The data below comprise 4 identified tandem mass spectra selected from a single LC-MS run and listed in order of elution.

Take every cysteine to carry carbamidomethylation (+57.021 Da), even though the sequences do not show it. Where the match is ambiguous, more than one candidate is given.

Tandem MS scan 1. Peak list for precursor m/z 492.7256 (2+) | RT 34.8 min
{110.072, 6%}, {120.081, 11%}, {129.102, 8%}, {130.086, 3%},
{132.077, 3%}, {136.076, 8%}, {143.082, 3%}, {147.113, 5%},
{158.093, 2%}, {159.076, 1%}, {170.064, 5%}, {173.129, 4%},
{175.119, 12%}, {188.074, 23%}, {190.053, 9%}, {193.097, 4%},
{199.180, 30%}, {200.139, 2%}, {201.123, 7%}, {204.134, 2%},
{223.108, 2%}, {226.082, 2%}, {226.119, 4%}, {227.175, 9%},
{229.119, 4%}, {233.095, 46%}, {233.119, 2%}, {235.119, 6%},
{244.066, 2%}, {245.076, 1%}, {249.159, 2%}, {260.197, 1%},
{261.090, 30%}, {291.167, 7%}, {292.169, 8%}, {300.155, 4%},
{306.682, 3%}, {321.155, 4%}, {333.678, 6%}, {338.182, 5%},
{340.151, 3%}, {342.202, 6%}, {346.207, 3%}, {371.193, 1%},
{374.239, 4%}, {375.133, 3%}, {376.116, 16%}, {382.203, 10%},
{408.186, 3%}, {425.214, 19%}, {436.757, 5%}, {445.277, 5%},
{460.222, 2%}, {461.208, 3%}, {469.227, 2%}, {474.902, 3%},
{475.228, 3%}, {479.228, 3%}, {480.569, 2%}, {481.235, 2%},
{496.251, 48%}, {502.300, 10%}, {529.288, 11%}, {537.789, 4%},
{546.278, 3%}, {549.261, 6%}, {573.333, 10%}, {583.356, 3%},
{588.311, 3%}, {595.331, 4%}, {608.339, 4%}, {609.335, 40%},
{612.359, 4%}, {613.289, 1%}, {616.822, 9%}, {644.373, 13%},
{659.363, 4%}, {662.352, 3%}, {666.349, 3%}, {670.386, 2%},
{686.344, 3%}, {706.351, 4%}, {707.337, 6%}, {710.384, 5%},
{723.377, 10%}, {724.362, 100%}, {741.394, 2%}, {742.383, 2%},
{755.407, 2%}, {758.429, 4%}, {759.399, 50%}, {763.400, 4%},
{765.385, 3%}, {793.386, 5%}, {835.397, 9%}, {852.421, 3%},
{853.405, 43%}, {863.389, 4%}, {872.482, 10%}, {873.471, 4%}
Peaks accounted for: 136.076 (immonium Y) | 158.093 (y1-17) | 159.076 (int AS) | 175.119 (y1) | 201.123 (int N(+0.98)L-28) | 229.119 (int N(+0.98)L) | 233.095 (a2) | 245.076 (int EN(+0.98)) | 261.090 (b2) | 300.155 (int N(+0.98)LA) | 321.155 (y2-17) | 338.182 (y2) | 376.116 (b3) | 408.186 (y3-17) | 425.214 (y3) | 479.228 (y4-17) | 496.251 (y4) | 609.335 (y5) | 706.351 (y6-18) | 707.337 (y6-17) | 724.362 (y6) | 835.397 (y7-18) | 853.405 (y7)
What it could be: {"MEN(+0.98)LASYR": "99%"}
Modifications: deamidation on N3
Chemical formula: C41H65N11O15S
Precursor mass error: -1.6 ppm
Protein match: Protein phosphatase 1 regulatory subunit 3C (PPP1R3C, Q9UQK1)

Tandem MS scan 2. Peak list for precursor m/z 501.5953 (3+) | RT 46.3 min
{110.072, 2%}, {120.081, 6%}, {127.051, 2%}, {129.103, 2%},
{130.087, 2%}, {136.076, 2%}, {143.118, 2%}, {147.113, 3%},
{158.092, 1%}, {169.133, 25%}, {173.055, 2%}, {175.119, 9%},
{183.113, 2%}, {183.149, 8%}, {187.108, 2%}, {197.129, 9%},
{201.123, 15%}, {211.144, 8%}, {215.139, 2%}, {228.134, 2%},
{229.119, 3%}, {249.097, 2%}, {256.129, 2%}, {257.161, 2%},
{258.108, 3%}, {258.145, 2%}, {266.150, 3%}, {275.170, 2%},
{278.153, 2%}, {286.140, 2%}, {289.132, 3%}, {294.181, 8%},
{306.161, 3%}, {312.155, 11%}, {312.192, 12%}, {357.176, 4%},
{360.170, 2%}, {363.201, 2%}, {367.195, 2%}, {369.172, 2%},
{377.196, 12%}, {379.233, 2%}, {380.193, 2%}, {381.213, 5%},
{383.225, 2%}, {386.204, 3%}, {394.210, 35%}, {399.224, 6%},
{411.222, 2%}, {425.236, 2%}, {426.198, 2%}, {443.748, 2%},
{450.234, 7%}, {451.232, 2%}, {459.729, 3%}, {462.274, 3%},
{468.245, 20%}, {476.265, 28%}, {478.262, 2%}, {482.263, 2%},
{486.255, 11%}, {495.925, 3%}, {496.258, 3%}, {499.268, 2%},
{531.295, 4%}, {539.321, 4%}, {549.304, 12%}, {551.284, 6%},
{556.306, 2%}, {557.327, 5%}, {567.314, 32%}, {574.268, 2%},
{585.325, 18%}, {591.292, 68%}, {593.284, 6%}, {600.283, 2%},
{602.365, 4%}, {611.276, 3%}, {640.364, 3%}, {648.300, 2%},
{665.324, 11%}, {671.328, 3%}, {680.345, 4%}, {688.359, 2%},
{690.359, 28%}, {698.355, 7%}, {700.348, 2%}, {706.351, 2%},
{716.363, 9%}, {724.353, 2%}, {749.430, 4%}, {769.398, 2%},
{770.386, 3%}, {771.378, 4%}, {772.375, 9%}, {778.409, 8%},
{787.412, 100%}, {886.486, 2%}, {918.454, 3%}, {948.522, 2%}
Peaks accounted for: 158.092 (y1-17) | 169.133 (int PV-28) | 175.119 (y1) | 183.149 (a2) | 187.108 (int SV) | 197.129 (int PV) | 211.144 (b2) | 215.139 (int LT) | 286.140 (int DVA) | 289.132 (y2-17) | 294.181 (b3-18) | 306.161 (y2) | 312.155 (int PVD) | 312.192 (b3) | 360.170 (y3-17) | 377.196 (y3) | 381.213 (b4-18) | 394.210 (y7^2) | 399.224 (b4) | 411.222 (int PVDV) | 459.729 (y8^2) | 468.245 (b5-18) | 476.265 (y4) | 482.263 (int PVDVA) | 486.255 (b5) | 557.327 (a6) | 567.314 (b6-18) | 574.268 (y5-17) | 585.325 (b6) | 591.292 (y5) | 690.359 (y6) | 698.355 (b7-18) | 716.363 (b7) | 769.398 (y7-18) | 770.386 (y7-17) | 787.412 (y7) | 918.454 (y8)
What it could be: {"PLTSSVMPVDVAMR": "99%"}
Modifications: none
Chemical formula: C64H111N17O20S2
Precursor mass error: +0.5 ppm
Protein match: Protein phosphatase 1 regulatory subunit 3C (PPP1R3C, Q9UQK1)

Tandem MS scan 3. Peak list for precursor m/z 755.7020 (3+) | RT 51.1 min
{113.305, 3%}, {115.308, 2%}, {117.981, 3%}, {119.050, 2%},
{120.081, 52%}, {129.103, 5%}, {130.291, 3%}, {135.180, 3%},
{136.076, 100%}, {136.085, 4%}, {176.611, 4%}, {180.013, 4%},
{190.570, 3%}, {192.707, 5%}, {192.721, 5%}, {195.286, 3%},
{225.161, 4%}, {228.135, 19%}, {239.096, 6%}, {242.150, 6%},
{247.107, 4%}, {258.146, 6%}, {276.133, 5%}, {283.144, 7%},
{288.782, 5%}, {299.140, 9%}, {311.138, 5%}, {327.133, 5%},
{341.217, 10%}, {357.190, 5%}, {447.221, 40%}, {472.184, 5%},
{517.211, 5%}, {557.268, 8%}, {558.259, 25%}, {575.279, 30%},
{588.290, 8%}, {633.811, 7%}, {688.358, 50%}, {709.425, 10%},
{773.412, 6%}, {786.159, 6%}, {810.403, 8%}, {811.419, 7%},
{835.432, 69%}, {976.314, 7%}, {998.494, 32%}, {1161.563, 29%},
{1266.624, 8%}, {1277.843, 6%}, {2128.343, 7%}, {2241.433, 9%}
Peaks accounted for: 120.081 (immonium F) | 129.103 (y1-18) | 136.076 (immonium Y) | 228.135 (b2) | 242.150 (int LQ) | 258.146 (y2-18) | 276.133 (int FQ) | 283.144 (int YF-28) | 299.140 (int YY-28) | 311.138 (int YF) | 327.133 (int YY) | 341.217 (b3) | 447.221 (y4) | 557.268 (y5-18) | 558.259 (y5-17) | 575.279 (y5) | 688.358 (y6) | 810.403 (b8-18) | 835.432 (y7) | 998.494 (y8) | 1161.563 (y9) | 1266.624 (b11)
What it could be: {"LNLQQSGSFQYYFLQGNEK at M+1": "90%"}
Modifications: none
Chemical formula: C103H150N26O32
Protein match: Glycogen debranching enzyme (AGL, P35573)

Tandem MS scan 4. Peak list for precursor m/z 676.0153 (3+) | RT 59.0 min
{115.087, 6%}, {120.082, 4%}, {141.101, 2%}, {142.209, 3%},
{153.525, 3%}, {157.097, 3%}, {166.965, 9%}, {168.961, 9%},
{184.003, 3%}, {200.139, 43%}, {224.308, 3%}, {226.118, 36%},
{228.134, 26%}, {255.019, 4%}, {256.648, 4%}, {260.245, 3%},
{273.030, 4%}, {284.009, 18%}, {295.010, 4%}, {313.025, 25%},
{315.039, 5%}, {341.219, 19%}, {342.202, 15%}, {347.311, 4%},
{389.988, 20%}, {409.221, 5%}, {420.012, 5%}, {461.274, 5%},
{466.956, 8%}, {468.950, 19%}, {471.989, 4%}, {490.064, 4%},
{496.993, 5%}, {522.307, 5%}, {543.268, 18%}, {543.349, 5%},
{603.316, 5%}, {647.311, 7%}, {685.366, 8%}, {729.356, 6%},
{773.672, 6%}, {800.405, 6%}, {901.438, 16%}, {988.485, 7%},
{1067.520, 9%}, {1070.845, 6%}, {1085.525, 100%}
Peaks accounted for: 120.082 (immonium F) | 200.139 (a2) | 226.118 (int PQ) | 228.134 (b2) | 341.219 (b3) | 342.202 (int ILD) | 409.221 (y3) | 522.307 (y4) | 543.268 (y9^2) | 647.311 (y11-17^2) | 685.366 (y5) | 729.356 (y12^2) | 800.405 (y6) | 901.438 (y7) | 988.485 (y8) | 1067.520 (y9-18) | 1085.525 (y9)
What it could be: {"NLILDFPQPSTDYLSFR": "99%"}
Modifications: none
Chemical formula: C94H140N22O28
Precursor mass error: +1.6 ppm
Protein match: Protein phosphatase 1 regulatory subunit 3C (PPP1R3C, Q9UQK1)

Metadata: Taxon: Homo sapiens. Proteins were cut into peptides with trypsin. Fragment ions were generated by HCD.